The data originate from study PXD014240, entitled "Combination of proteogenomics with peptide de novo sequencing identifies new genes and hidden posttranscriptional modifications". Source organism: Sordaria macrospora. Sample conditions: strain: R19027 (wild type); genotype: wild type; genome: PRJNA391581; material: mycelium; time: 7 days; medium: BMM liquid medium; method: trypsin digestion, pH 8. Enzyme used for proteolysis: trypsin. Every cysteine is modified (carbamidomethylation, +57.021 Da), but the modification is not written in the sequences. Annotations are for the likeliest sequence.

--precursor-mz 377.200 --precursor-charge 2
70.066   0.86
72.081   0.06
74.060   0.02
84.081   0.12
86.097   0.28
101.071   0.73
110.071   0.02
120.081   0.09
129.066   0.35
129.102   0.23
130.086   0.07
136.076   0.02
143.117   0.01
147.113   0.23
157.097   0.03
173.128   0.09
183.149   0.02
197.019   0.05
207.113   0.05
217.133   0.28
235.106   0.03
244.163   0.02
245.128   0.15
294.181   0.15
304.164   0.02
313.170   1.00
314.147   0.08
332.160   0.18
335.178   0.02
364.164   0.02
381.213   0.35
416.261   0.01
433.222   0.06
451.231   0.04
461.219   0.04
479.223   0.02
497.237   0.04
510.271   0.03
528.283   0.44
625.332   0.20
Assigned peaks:
147.113: y1
294.181: y2
381.213: y3
528.283: y4
625.332: y5
313.170: y5^2
129.066: b2
129.102: y1-H2O
130.086: y1-NH3
510.271: y4-H2O
304.164: y5-H2O^2
101.071: a2
207.113: internal FS-CO
217.133: internal PF-CO
235.106: internal FS
245.128: internal PF
314.147: internal PFS-H2O
332.160: internal PFS
70.066: P immonium
84.081: K-NH3 immonium
120.081: F immonium
Ranking:
1) GAPFSFK, 0.99
Modified residues: none
Formula: C37H52N8O9
Explained intensity: 87%
Backbone bonds with an ion: 5 of 6
Species: Sordaria macrospora
Precursor neutral mass: 752.385 Da